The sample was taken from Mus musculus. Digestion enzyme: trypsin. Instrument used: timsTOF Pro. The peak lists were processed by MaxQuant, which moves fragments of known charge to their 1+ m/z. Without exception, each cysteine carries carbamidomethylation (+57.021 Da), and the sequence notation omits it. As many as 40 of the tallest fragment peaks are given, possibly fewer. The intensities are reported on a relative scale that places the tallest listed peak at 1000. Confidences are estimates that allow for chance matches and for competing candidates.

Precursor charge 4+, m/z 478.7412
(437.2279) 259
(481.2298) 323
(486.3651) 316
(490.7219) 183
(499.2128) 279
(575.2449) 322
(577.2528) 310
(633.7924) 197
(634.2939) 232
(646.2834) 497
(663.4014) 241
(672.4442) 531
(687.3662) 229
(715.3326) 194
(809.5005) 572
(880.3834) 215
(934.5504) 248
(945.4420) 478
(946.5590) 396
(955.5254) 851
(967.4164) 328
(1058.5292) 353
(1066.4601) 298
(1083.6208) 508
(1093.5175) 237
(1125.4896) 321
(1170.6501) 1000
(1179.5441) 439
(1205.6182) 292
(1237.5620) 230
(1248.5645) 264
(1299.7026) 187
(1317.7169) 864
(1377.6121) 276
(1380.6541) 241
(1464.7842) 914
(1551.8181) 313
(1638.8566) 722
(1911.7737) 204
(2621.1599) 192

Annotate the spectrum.
- 486.3651: y(4)
- 672.4442: y(5)
- 809.5005: y(6)
- 946.5590: y(7)
- 1083.6208: y(8)
- 1170.6501: y(9)
- 1317.7169: y(10)
- 1464.7842: y(11)
- 1551.8181: y(12)
- 1638.8566: y(13)
- 1299.7026: y(10)-H2O
- 437.2279: int(HWL)
- 499.2128: int(SHHH)

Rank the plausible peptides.
SGESSFFSHHHWLLLK
Estimated confidence: 0.99

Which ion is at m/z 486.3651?
The peak at m/z 486.3651 comes from y(4), that is, the last 4 residues (LLLK), charge 1+.